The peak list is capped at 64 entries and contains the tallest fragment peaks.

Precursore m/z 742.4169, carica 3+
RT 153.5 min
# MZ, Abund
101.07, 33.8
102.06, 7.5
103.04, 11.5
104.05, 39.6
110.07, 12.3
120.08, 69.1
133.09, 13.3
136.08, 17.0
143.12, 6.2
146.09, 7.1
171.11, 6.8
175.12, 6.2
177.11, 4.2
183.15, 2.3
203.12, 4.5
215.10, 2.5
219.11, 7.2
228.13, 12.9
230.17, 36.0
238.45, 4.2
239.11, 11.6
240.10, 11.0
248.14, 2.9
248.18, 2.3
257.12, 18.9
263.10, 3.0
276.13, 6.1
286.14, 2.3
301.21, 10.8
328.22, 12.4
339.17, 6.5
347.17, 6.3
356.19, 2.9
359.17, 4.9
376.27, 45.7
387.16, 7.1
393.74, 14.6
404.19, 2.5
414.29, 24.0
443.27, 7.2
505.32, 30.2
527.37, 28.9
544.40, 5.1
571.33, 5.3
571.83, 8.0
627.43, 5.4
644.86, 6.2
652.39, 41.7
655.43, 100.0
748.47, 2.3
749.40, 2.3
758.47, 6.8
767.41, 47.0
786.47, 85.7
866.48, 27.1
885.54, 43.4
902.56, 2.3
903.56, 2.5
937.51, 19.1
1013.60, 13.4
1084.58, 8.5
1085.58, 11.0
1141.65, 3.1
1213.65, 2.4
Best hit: [+229.1629]-ALLQMVQQFAVDFEK[+229.1629] (0.99)
Modified residues: a TMT 6/10/11-plex tag on the N-terminus and a TMT 6/10/11-plex tag on K15
Chemical formula: C97[13C]8H167N21[15N]2O27S
Precursor error: -1.9 ppm
Bonds covered: 14 of 14
Order not fixed by the main ion series: none
Peak labels: immonium Q at 101.07 | immonium E at 102.06 | immonium M at 104.05 | immonium F at 120.08 | internal AV-CO at 143.12 | internal AV at 171.11 | internal VD at 215.10 | internal FA at 219.11 | internal VQ at 228.13 | whole tag at 230.17 | internal QF-CO at 248.14 | internal QQ at 257.12 | internal DF at 263.10 | internal QF at 276.13 | internal AVD at 286.14 | b1 at 301.21 | internal QFA at 347.17 | internal VQQ at 356.19 | internal QMV at 359.17 | y1 at 376.27 | internal QQF at 404.19 | b2 at 414.29 | y2 at 505.32 | b3 at 527.37 | a4 at 627.43 | y3 at 652.39 | b4 at 655.43 | y4-H2O at 749.40 | a5 at 758.47 | y4 at 767.41 | b5 at 786.47 | y5 at 866.48 | b6 at 885.54 | y6 at 937.51 | b7 at 1013.60 | y7 at 1084.58 | y7 isotope at 1085.58 | b8 at 1141.65

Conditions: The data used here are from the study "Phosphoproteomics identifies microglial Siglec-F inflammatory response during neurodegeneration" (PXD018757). Material from Mus musculus was analysed. The sample: method: TMT labelled, phosphopeptide enrichment, LC-MS/MS; extract: phosphotyrosine enrichment. Digestion was done with trypsin. Ion dissociation was performed by HCD.